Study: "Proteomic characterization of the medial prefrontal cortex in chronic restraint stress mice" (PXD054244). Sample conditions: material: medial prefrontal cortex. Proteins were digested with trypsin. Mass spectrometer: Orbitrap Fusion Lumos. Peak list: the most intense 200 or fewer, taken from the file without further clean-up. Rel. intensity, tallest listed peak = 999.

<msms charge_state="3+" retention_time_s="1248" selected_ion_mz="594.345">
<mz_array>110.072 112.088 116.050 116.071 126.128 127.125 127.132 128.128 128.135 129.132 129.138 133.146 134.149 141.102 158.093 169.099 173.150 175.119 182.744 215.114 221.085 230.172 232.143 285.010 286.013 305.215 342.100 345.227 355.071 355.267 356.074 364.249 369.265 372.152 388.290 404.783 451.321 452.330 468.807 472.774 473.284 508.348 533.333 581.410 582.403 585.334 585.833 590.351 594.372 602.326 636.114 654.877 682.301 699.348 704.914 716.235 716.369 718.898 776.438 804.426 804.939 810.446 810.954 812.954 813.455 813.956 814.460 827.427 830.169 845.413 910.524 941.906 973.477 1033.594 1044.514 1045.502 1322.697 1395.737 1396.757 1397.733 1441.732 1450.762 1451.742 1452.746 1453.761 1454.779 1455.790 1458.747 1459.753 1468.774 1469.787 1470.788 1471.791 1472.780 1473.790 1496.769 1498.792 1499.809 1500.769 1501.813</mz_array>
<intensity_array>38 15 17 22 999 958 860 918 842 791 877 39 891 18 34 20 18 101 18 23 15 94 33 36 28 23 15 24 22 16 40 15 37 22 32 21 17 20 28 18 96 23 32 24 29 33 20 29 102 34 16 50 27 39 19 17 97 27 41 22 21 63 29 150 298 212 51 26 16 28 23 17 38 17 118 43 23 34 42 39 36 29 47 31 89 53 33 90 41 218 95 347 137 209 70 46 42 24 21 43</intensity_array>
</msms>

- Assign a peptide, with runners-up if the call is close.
  (tmtpro)-K(tmtpro)AQENEQIGR [very strong, 99%]

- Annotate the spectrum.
  126.128 reporter, 127.125 reporter, 128.128 reporter, 134.149 reporter, 129.138 reporter, 127.132 reporter, 128.135 reporter, 129.132 reporter, 1044.514 y9, 175.119 y1, 716.369 y6, 473.284 y4, 654.877 b6++, 699.348 y6-NH3, 133.146 reporter, 973.477 y8, 369.265 b1++, 158.093 y1-NH3, 602.326 y5, 232.143 y2, 533.333 b4++, 590.351 b5++, 845.413 y7, 468.807 b3++, 718.898 b7++, 345.227 y3, 215.114 y2-NH3, 305.215 tag ion, 372.152 int QEN, 404.783 b2++, 112.088 imm R-NH3